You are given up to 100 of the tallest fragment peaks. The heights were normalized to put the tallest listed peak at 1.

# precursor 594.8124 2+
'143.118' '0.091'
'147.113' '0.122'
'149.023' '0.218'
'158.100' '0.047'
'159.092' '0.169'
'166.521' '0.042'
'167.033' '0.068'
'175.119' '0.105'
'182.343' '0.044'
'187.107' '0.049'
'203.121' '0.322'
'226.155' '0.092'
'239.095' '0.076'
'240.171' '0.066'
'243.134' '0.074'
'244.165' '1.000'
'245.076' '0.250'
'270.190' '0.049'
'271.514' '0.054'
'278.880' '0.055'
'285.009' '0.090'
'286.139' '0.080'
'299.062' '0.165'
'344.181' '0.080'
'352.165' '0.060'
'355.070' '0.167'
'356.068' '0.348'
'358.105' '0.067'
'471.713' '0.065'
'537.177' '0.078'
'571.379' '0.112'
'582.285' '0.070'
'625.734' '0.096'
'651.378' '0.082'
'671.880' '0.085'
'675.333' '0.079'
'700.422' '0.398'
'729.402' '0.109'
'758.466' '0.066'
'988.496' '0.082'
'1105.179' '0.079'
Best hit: EDMLETLIPK
P(correct): 0.99
Modifications: none
Formula: C52H89N11O18S
Matched intensity: 39%
Peak assignments:
y1	147.113
y2	244.165
y5	571.379
y6	700.422
b2	245.076
y2-H2O	226.155
b3-H2O	358.105
internal LET	344.181

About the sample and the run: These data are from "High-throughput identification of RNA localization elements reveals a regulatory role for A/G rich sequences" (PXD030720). organism=Mus musculus. The peptides result from digestion with trypsin. Data were collected on Q Exactive HF. Charge deconvolution was applied to those fragments whose charge was readable.